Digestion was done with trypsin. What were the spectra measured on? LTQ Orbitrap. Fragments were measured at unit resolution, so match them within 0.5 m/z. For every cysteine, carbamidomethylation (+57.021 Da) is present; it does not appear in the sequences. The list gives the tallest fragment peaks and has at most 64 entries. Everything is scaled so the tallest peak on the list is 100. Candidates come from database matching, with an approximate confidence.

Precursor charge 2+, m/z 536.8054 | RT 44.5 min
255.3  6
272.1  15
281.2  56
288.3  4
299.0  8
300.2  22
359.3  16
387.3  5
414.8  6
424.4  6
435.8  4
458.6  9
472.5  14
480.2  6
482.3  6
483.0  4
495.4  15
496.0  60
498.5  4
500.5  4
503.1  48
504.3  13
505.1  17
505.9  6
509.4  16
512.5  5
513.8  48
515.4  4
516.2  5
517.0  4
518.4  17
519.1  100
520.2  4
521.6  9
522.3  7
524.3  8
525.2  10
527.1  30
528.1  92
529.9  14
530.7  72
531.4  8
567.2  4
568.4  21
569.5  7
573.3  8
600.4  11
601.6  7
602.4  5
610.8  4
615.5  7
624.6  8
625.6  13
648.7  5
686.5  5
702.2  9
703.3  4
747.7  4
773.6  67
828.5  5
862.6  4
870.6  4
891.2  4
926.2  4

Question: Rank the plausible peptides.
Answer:
  WLSLDPTLK (probable)

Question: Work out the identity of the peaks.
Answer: 573.3 (y5); 686.5 (y6); 773.6 (y7); 300.2 (b2); 500.5 (b4); 615.5 (b5); 482.3 (b4-H2O); 272.1 (a2); 359.3 (a3); 528.1 (precursor-H2O^2)

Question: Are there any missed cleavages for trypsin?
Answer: None.

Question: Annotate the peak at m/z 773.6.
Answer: At m/z 773.6: y7, corresponding to the last 7 residues (SLDPTLK), charge 1+.

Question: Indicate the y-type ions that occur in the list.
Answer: y5, y6 and y7.